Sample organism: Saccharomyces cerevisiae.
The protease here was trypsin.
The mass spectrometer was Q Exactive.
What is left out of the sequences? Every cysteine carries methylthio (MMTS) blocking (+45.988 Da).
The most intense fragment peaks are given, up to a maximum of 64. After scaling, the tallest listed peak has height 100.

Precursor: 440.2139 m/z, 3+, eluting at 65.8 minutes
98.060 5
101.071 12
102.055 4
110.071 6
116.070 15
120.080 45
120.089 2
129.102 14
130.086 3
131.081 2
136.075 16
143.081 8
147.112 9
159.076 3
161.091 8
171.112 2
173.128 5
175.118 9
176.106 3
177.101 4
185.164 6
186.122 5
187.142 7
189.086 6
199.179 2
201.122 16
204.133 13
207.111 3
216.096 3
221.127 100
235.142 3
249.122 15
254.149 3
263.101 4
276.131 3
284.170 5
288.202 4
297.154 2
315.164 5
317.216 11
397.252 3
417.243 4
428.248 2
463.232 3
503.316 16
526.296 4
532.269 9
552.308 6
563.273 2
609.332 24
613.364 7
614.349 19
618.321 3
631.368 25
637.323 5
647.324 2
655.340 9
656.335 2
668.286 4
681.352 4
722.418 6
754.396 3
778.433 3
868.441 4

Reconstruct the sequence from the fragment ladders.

The 3+ precursor at m/z 440.2139 corresponds to a neutral mass of 1317.620 Da.

Series: y; read from: C-terminus; start: water plus a proton (19.018):
y1 147.112: +128.094 = K
y2 284.170: +137.058 = H
y3 397.252: +113.082 = L/I
y4 526.296: +129.044 = E
y5 655.340: +129.044 = E
y6 754.396: +99.056 = V
y7 868.441: +114.045 = N
Subtract the last y ion from the whole peptide (MH+): 450.19 = a gap that this step does not resolve

Partial sequence: [450.19 Da]NVEELHK. Leu and Ile weigh the same, so both are written L.

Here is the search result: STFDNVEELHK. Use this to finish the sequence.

STFD weighs 450.175, for the gap of 450.19.
The peptide's calculated mass is 1317.620 Da.

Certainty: 0.99
Identified fragments: {"F immonium": 120.080, "y1-H2O": 129.102, "y1": 147.112, "y5": 655.340, "a2": 161.091, "H immonium": 110.071, "b2": 189.086, "y2": 284.170, "y5-H2O": 637.323, "E immonium": 102.055, "y4": 526.296, "y7": 868.441, "y1-NH3": 130.086, "y6": 754.396, "y3": 397.252}